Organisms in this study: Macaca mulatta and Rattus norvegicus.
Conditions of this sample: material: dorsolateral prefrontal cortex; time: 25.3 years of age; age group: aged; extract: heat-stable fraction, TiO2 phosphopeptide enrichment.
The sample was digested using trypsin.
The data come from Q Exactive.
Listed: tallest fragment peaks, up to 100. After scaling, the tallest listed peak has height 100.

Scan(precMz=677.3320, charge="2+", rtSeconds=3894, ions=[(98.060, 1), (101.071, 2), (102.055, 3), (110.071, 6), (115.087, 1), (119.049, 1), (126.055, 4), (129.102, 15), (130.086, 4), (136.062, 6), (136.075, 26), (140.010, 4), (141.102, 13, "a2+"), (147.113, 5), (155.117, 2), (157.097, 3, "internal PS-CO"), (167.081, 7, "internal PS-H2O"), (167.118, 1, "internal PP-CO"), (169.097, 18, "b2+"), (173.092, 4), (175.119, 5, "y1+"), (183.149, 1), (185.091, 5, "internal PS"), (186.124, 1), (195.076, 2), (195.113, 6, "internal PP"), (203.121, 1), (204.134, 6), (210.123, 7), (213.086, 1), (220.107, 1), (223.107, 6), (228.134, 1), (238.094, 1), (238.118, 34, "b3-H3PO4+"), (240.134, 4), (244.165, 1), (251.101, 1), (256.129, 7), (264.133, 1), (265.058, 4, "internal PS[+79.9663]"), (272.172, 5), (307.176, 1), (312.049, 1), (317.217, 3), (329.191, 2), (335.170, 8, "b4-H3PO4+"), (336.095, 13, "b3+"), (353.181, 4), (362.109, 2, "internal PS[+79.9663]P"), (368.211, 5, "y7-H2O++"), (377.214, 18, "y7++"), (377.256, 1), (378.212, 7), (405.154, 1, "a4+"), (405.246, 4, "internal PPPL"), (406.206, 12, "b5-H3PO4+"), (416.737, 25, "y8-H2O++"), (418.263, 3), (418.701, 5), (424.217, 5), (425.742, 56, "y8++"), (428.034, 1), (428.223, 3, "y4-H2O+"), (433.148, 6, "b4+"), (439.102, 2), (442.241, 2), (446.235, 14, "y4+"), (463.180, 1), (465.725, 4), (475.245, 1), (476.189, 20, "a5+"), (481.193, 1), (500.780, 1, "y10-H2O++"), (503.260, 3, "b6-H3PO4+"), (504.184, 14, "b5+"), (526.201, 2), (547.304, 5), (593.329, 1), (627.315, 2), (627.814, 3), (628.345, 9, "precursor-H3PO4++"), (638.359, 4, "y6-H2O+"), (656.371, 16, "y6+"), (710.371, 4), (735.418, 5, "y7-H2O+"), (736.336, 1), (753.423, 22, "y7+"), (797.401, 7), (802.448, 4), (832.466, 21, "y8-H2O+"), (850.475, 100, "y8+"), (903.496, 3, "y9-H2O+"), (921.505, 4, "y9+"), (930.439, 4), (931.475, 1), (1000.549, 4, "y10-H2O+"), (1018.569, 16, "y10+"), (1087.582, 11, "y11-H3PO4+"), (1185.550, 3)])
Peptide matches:
#1 APS[+79.9663]PAPPPLPSSR | very high
Error: +0.4 ppm
Order not fixed by the main ion series: A1-P2, P8-L9, P10-S12